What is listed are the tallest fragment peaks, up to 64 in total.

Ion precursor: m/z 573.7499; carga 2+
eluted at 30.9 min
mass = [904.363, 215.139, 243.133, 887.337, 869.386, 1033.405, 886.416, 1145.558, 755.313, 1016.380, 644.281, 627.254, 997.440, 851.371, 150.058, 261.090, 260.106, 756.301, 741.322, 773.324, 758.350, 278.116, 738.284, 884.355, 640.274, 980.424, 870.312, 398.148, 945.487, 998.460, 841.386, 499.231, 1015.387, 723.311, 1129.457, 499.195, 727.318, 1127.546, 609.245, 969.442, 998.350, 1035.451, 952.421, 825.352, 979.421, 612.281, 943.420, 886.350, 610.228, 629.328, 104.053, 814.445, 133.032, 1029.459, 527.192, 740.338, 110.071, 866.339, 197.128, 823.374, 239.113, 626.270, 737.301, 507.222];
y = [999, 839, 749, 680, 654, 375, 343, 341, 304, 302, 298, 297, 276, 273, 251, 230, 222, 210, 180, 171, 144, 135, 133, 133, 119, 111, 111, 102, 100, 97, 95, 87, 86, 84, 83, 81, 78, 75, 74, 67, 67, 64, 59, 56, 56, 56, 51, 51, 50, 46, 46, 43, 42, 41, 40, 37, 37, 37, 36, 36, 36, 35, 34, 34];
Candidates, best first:
#1 LEMEHTQQM: almost certain
Theoretical neutral mass: 1145.4845 Da
Precursor mass error: +0.6 ppm
Backbone bonds with an ion: 8 of 8
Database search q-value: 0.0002
Source protein: Dysbindin (DTNBP1, Q96EV8)
Species: Homo sapiens
Measured neutral mass: 1145.485 Da
Order not fixed by the main ion series: none
Explained peaks: 150.058 = y1 +M, 278.116 = y2 +Q, 507.222 = y4 +TQ, 644.281 = y5 +H, 773.324 = y6 +E, 904.363 = y7 +M, 1033.405 = y8 +E, 243.133 = b2 +LE, 640.274 = b5 +MEH, 741.322 = b6 +T, 869.386 = b7 +Q, 997.440 = b8 +Q, 260.106 = y2-H2O, 261.090 = y2-NH3, 626.270 = y5-H2O, 627.254 = y5-NH3, 755.313 = y6-H2O, 756.301 = y6-NH3, 886.350 = y7-H2O, 887.337 = y7-NH3, 1015.387 = y8-H2O, 1016.380 = y8-NH3, 723.311 = b6-H2O, 851.371 = b7-H2O, 979.421 = b8-H2O, 215.139 = a2, 612.281 = a5, 841.386 = a7, 969.442 = a8, 239.113 = int HT, 398.148 = int MEH, 499.195 = int MEHT, 527.192 = int EMEH, 104.053 = imm. M, 110.071 = imm. H

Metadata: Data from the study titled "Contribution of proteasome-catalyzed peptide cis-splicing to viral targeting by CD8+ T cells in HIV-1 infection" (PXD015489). Material from Homo sapiens was analysed. Conditions of this sample: strain: C8166; material: T cell line cells; treatment: HIV-1 IIIB infection; extract: HLA class I-bound peptides (W6/32 immunoprecipitation). The peptides were analyzed without enzymatic digestion. Measurements were performed with Orbitrap Fusion Lumos as the instrument.